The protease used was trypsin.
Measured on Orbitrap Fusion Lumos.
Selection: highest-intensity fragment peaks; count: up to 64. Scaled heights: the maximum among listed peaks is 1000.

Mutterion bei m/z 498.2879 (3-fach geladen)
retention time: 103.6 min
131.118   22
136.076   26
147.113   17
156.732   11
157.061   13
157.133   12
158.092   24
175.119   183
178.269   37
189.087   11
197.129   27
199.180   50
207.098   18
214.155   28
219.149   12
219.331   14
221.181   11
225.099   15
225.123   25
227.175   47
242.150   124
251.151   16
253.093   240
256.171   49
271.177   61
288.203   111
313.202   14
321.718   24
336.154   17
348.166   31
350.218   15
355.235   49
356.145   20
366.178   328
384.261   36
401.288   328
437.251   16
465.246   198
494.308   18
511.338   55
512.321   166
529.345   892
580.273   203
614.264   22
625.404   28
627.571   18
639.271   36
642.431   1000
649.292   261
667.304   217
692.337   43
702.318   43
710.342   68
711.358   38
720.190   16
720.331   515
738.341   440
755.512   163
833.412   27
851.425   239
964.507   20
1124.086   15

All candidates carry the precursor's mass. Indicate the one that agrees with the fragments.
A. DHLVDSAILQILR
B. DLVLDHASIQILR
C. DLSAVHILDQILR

A: DHLVDSAILQILR. In terms of matched b and y ions, the counts are 15 for A, 8 for B and 5 for C.

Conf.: 99%
Fragment assignments: 175.119 y1 | 288.203 y2 | 401.288 y3 | 529.345 y4 | 642.431 y5 | 321.718 y5^2 | 755.512 y6 | 253.093 b2 | 366.178 b3 | 465.246 b4 | 580.273 b5 | 667.304 b6 | 738.341 b7 | 851.425 b8 | 964.507 b9 | 158.092 y1-NH3 | 271.177 y2-NH3 | 384.261 y3-NH3 | 511.338 y4-H2O | 512.321 y4-NH3 | 625.404 y5-NH3 | 313.202 y5-NH3^2 | 348.166 b3-H2O | 649.292 b6-H2O | 720.331 b7-H2O | 833.412 b8-H2O | 225.099 a2 | 437.251 a4 | 710.342 a7 | 199.180 int. IL-CO | 214.155 int. LQ-CO | 227.175 int. IL | 242.150 int. LQ | 251.151 int. HL | 350.218 int. HLV | 355.235 int. ILQ